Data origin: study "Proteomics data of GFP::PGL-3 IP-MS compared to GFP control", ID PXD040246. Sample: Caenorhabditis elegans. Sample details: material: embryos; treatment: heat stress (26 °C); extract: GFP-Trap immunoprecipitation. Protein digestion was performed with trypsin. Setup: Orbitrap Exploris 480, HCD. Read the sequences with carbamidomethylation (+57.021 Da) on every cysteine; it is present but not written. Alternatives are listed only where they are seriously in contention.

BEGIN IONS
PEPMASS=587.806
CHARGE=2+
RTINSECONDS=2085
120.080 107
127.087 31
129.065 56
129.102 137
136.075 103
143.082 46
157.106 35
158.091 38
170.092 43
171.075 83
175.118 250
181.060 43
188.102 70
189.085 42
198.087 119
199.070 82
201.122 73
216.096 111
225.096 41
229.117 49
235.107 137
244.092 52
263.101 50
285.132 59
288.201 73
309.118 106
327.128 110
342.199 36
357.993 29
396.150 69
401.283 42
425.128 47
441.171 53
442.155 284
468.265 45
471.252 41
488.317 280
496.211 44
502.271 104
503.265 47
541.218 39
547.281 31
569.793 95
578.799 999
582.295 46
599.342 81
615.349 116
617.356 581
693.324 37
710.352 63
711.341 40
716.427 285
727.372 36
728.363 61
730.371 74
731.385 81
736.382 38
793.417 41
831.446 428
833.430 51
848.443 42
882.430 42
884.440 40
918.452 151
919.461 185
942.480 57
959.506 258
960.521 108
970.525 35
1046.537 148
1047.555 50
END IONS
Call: QSQDVESLLR (0.99)
Formula: C48H83N15O19 | Monoisotopic mass: 1173.5990 Da | Bonds covered: 9 of 9 | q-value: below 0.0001 | Stretches of unproven order: none
Identified fragments: prec-H2O++ 578.80; y5+ 617.36; y7+ 831.45; y6+ 716.43; b4-NH3+ 442.16; y4+ 488.32; y8+ 959.51; y1+ 175.12; y9+ 1046.54; b2-H2O+ 198.09; b2+ 216.10; b3-NH3+ 327.13; b2-NH3+ 199.07; y5-H2O+ 599.34; int. SL 201.12; y2+ 288.20; a2+ 188.10; y8-NH3+ 942.48; b4-H2O+ 441.17; int. QD 244.09; int. VE 229.12; y3+ 401.28; y8-H2O++ 471.25; b5-NH3+ 541.22; y1-NH3+ 158.09; y1-H2O+ 157.11